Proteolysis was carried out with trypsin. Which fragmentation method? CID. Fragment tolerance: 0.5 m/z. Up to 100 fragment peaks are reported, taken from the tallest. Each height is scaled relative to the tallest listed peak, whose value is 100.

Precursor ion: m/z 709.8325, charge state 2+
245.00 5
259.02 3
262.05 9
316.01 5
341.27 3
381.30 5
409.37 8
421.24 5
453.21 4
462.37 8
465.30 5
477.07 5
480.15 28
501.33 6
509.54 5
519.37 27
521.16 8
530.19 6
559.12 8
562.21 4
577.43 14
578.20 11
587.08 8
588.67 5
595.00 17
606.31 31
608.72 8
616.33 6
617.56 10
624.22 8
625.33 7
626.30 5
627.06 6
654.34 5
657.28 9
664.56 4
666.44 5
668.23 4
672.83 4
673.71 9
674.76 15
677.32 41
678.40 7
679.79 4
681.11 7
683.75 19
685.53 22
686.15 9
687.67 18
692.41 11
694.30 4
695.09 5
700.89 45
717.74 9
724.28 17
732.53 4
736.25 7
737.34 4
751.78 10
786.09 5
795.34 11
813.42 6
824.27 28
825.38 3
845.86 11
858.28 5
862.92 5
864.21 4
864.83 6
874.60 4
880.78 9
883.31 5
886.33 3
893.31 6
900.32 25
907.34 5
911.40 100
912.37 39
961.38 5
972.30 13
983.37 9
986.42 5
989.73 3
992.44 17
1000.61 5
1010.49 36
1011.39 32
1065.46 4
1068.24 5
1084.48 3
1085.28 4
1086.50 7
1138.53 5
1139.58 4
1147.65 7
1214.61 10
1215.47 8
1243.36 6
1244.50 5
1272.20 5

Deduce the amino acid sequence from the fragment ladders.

A precursor at m/z 709.8325 with charge 2+ means a neutral mass of 1417.650 Da.

The y series is read from the C-terminus and starts from water plus a proton (19.018):
y? 462.37: +443.35 = residues left unassigned
y? 519.37: +57.00 = G
y? 606.31: +86.94 = S
y? 677.32: +71.01 = A
y? 824.27: +146.95 = F
y? 911.40: +87.13 = S
y? 1010.49: +99.09 = V
y? 1214.61: +204.12 = a gap, perhaps F + G, or G + M(+15.99)
Subtracting the last y ion from MH+: 204.05 = a gap, perhaps F + G, or G + M(+15.99)

b series, read from the N-terminus, beginning at a proton (1.007):
b? 262.05: +261.04 = a gap, perhaps C(+57.02) + T, or F + N, or M(+15.99) + N
b? 409.37: +147.32 = F
b? 813.42: +404.05 = residues left unassigned
b? 900.32: +86.90 = S
b? 1086.50: +186.18 = a gap, perhaps W, or A + D, or E + G, or S + V
Remaining mass between the last b ion and MH+ - H2O: 314.15 = a gap, perhaps K/Q + W

From b 262.05, y 1214.61 and the neutral mass: 56.99 = G
From b 1086.50, y 462.37 and the neutral mass: 129.21 = E

Result: <gap 204.05>GFVSFASGE<gap 314.15>, incomplete where a mass is shown.

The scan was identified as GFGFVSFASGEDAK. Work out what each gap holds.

GF accounts for the 204.05 gap (calc. 204.090).
DAK accounts for the 314.15 gap (calc. 314.159).
The peptide's calculated mass is 1417.651 Da.

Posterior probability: 99%
Peaks accounted for: y9+ = 911.40, p-H2O++ = 700.89, y7+ = 677.32, y9+ iso1 = 912.37, y10+ = 1010.49, y6+ = 606.31, y8+ = 824.27, a5+ = 480.15, y5+ = 519.37, b9+ = 900.32, b7-H2O+ = 724.28, y10-H2O+ = 992.44, b6-H2O+ = 577.43, b8-H2O+ = 795.34, y12+ = 1214.61, b3+ = 262.05, y12+ iso1 = 1215.47, b4+ = 409.37, y4+ = 462.37, b11+ = 1086.50, y7+ iso1 = 678.40, b8+ = 813.42, y5-H2O+ = 501.33, y9-H2O+ = 893.31, a4+ = 381.30, y8+ iso1 = 825.38